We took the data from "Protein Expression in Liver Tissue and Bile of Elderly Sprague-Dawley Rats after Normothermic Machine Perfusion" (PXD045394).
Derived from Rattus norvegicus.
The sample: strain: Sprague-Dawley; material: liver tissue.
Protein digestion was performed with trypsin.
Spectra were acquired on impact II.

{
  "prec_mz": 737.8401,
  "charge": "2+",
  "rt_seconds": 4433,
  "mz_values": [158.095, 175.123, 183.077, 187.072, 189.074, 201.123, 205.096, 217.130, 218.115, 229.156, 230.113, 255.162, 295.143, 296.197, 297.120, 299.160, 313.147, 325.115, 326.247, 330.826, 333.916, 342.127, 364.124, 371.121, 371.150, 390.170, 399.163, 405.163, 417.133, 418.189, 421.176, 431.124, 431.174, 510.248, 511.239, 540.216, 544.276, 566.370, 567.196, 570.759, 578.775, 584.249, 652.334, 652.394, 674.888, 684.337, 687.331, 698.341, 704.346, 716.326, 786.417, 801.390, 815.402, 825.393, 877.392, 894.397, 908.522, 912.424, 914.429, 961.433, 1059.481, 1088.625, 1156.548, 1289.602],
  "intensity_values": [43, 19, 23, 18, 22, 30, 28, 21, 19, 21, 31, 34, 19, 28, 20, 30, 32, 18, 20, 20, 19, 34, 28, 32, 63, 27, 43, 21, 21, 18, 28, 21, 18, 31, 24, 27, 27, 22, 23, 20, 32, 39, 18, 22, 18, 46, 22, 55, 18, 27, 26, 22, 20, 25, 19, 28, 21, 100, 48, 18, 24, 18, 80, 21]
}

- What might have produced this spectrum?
  FGNPFSQLYMDR (99%)

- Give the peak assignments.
  584.249 = y4+, 825.393 = y6+, 912.424 = y7+, 1059.481 = y8+, 1156.548 = y9+, 578.775 = y9++, 205.096 = b2+, 158.095 = y1-NH3+, 894.397 = y7-H2O+, 399.163 = b4-NH3+

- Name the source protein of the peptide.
  Aldo-keto reductase family 7 member A3 (Akr7a3, P38918), residues 220 to 231.